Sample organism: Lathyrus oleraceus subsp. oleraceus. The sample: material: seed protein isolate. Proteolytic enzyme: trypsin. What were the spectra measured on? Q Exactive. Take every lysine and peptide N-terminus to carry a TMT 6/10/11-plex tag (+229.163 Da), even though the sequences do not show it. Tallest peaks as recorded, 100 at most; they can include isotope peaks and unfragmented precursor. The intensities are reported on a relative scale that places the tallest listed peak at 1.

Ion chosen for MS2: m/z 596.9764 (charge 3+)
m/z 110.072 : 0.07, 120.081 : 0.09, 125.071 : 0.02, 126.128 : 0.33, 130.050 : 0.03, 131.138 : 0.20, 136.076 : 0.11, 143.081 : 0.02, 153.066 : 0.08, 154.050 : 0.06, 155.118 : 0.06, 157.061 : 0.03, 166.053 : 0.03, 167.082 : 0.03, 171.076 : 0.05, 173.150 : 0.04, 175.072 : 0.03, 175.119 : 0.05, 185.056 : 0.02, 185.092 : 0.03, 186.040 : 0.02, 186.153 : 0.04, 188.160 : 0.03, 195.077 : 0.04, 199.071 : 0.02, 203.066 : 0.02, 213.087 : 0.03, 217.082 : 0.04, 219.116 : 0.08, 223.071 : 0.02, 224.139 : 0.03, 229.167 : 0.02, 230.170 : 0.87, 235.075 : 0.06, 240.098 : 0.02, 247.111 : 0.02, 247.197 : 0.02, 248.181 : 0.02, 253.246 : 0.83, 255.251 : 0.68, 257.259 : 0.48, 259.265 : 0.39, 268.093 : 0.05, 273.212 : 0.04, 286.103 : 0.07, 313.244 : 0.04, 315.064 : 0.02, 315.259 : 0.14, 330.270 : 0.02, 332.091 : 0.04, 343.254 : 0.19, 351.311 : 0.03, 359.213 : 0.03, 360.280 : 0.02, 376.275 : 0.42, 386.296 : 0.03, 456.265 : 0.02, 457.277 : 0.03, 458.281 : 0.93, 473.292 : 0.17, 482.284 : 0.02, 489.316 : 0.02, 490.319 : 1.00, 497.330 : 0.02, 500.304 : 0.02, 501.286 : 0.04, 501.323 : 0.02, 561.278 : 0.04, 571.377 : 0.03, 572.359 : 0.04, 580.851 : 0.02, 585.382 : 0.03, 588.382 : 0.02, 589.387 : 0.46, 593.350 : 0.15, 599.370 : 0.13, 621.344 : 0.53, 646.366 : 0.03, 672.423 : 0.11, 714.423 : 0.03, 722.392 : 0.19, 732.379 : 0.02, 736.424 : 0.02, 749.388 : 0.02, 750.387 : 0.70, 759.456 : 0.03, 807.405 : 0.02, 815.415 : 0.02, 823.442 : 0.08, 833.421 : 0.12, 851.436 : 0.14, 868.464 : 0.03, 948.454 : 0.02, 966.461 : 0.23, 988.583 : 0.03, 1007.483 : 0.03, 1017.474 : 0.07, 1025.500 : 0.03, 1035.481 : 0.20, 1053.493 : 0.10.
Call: IDYETN(+0.98)SM(+15.99)VNK
Confidence: 99%
Molecular formula: C71[13C]8H127N15[15N]2O27S | Theoretical neutral mass: 1787.9017 Da | Mass error: +3.2 ppm | Explained intensity: 64% | Bond coverage: 10 of 10 | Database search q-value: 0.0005 | Protein match: Albumin-2 (P08688) | Position in protein: 144-154 | Neutral mass: 1787.907 Da
Peak annotations:
ion	m/z
reporter ion	126.128
reporter ion	131.138
imm. Y	136.076
int N(+0.98)S-CO	175.072
int N(+0.98)S-H2O	185.056
int TN(+0.98)-H2O	199.071
int N(+0.98)S	203.066
int TN(+0.98)	217.082
int M(+15.99)V-CO	219.116
intact tag	230.170
int SM(+15.99)	235.075
int M(+15.99)V	247.111
a1	315.259
b1	343.254
y1	376.275
b2	458.281
y2-NH3	473.292
y2	490.319
y3-H2O	571.377
y3-NH3	572.359
y3	589.387
a3	593.350
b3	621.344
y4-CH4SO	672.423
a4	722.392
b4-H2O	732.379
y4	736.424
b4	750.387
y5-CH4SO	759.456
a5	823.442
b5-H2O	833.421
b5	851.436
b6-H2O	948.454
b6	966.461
a7	1025.500
b7-H2O	1035.481
b7	1053.493